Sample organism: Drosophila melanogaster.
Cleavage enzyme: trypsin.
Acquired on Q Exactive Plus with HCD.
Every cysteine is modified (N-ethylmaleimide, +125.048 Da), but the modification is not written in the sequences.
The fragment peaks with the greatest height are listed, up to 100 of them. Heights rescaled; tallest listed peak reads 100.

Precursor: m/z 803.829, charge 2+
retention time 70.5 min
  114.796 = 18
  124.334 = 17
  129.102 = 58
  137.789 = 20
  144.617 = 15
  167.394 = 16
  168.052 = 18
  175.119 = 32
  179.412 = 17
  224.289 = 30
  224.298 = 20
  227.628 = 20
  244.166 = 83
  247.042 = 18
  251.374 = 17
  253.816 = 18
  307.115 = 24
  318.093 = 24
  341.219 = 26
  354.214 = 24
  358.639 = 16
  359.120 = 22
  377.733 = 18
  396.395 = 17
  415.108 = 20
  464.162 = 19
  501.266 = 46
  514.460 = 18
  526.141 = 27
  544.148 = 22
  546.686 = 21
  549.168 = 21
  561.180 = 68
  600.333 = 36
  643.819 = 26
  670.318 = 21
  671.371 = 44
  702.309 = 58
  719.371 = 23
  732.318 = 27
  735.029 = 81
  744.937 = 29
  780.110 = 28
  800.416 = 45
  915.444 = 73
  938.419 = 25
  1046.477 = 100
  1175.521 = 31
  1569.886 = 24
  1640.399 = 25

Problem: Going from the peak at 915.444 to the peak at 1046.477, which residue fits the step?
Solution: The gap is 131.033, which matches methionine (M), residue mass 131.040.

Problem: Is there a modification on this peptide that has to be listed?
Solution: No reportable modification.

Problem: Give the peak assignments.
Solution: 244.17 y2 +PK; 501.27 y4 +EQ; 600.33 y5 +V; 671.37 y6 +A; 800.42 y7 +E; 915.44 y8 +D; 1046.48 y9 +M; 1175.52 y10 +E; 318.09 b3 +SDD; 561.18 b5 +NE; 129.10 y1-H2O; 354.21 y3-H2O; 415.11 b4-NH3; 544.15 b5-NH3; 359.12 DNE internal

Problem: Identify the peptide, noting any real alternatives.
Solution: SDDNEMDEAVEQPK
Confidence in the match: 99%

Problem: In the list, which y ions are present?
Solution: y2, y4, y5, y6, y7, y8, y9 and y10.